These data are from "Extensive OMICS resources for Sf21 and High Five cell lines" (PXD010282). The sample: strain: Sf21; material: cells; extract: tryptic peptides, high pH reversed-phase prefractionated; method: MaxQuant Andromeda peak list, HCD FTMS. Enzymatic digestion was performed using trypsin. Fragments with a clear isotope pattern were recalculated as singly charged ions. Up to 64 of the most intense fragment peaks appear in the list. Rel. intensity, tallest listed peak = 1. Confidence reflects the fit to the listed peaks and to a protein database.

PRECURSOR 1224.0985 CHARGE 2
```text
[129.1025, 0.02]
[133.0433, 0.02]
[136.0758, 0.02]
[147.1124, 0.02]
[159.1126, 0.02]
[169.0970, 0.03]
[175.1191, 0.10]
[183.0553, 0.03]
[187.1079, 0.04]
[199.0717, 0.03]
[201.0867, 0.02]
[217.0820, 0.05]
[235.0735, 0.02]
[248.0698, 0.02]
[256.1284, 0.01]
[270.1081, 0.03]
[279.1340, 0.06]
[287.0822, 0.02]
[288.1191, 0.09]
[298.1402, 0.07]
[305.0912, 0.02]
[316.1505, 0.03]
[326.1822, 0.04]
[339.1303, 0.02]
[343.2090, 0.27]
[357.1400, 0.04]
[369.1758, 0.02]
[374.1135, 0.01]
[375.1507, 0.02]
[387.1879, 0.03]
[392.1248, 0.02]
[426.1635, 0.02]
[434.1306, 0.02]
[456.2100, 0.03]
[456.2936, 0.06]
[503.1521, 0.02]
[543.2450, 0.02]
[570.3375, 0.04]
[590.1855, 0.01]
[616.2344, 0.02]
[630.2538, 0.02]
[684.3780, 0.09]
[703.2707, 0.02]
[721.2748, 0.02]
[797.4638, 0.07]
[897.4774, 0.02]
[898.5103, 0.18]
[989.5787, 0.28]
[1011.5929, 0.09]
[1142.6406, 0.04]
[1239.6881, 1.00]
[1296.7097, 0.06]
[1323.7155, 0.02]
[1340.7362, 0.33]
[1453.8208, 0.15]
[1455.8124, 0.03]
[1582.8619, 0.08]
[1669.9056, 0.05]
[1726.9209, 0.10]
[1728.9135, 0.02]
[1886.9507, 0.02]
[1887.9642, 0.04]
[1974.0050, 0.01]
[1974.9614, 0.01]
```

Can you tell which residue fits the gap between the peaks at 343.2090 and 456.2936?
Taking the difference yields 113.0846, in agreement with leucine or isoleucine (L/I), residue mass 113.0841.

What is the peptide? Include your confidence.
VSEASSC(+57.02)GSELTPMLTLNNLPAR
Confidence: 0.99
Could also be: none

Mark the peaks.
175.1191 is y1 +R, 343.2090 is y3 +PA, 456.2936 is y4 +L, 570.3375 is y5 +N, 684.3780 is y6 +N, 797.4638 is y7 +L, 898.5103 is y8 +T, 1011.5929 is y9 +L, 1142.6406 is y10 +M, 1239.6881 is y11 +P, 1340.7362 is y12 +T, 1453.8208 is y13 +L, 1582.8619 is y14 +E, 1669.9056 is y15 +S, 1726.9209 is y16 +G, 1886.9507 is y17 +C(+57.02), 187.1079 is b2 +VS, 316.1505 is b3 +E, 387.1879 is b4 +A, 326.1822 is y3-NH3, 1323.7155 is y12-NH3, 169.0970 is b2-H2O, 298.1402 is b3-H2O, 369.1758 is b4-H2O, 456.2100 is b5-H2O, 543.2450 is b6-H2O, 703.2707 is b7-H2O, 159.1126 is a2, 199.0717 is int. SE-H2O, 201.0867 is int. EA, 217.0820 is int. SE, 248.0698 is int. SC(+57.02), 270.1081 is int. SEA-H2O, 287.0822 is int. SC(+57.02)G-H2O, 288.1191 is int. SEA, 305.0912 is int. SC(+57.02)G, 375.1507 is int. SEAS, 392.1248 is int. SSC(+57.02)G, 133.0433 is imm. C(cam), 1887.9642 is y17 13C

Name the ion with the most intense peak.
For m/z 1239.6881, the assignment is y11: the last 11 residues (PMLTLNNLPAR), charge 1+.